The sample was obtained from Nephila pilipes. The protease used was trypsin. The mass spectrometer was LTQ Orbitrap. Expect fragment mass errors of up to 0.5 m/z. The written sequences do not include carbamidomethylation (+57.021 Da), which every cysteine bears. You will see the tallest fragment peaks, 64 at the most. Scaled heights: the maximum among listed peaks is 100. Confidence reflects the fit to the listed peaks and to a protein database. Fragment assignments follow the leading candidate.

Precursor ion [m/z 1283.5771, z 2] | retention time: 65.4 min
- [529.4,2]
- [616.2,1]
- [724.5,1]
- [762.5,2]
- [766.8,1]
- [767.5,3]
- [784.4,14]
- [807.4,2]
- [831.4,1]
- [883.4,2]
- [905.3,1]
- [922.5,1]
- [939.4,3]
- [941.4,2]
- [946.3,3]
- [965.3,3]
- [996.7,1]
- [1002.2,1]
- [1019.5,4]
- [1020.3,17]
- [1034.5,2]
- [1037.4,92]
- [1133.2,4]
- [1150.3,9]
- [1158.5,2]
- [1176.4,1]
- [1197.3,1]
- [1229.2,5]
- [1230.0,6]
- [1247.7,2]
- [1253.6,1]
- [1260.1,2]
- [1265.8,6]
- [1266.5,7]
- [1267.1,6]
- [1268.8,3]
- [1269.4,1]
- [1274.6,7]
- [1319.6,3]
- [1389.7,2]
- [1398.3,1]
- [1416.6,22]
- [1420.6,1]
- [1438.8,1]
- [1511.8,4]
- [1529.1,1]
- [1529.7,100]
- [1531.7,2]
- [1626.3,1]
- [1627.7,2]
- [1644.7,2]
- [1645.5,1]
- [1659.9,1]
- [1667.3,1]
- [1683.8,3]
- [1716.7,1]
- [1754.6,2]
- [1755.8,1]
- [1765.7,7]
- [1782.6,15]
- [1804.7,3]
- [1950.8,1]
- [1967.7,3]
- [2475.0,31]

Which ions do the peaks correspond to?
[(784.4, "y(7)+"), (1319.6, "y(11)+"), (1416.6, "y(12)+"), (1529.7, "y(13)+"), (1804.7, "y(15)+"), (1967.7, "y(16)+"), (1037.4, "b(8)+"), (1150.3, "b(9)+"), (1683.8, "b(13)+"), (1782.6, "b(14)+"), (767.5, "y(7)-NH3+"), (1511.8, "y(13)-H2O+"), (1020.3, "b(8)-NH3+"), (1133.2, "b(9)-NH3+"), (1765.7, "b(14)-NH3+"), (1274.6, "parent-H2O++")]

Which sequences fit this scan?
- CRNPAYCDIPCYLVPASPCPR - very high

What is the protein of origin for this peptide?
Spider venom protein (NPIL_327891, A0A8X6UUP1), residues 27 to 47.

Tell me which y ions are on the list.
y7, y11, y12, y13, y15 and y16.

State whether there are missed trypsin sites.
Missed cleavage count: 1; located after R2.